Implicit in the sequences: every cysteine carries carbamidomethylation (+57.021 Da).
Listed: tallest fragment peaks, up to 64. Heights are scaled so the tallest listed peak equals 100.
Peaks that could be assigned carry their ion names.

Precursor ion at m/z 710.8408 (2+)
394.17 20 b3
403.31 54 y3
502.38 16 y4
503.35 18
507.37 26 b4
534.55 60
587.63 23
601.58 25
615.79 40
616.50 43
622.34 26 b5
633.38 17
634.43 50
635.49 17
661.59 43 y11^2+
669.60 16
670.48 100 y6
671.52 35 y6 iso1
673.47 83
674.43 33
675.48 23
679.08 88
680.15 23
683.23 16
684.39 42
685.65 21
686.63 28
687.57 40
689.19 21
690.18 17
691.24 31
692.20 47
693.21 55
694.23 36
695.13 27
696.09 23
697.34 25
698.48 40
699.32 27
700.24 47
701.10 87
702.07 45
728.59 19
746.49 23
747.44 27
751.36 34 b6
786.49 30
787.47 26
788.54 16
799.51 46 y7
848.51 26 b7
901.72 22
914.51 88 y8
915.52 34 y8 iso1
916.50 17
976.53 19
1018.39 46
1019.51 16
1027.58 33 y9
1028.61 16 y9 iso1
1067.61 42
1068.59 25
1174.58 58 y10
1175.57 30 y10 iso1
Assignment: VM(+15.99)M(+15.99)IDEPAVLDR (secure)
Error: -4.7 ppm; Residues whose order the peaks leave open: L10-R12

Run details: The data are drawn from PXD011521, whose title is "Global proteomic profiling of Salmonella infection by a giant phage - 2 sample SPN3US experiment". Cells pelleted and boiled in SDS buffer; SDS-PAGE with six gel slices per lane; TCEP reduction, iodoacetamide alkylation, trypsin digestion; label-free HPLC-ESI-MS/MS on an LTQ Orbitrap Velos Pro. Digestion was done with trypsin. The experiment used LTQ Orbitrap Velos as its mass spectrometer. Fragments were measured at unit resolution, so match them within 0.5 m/z.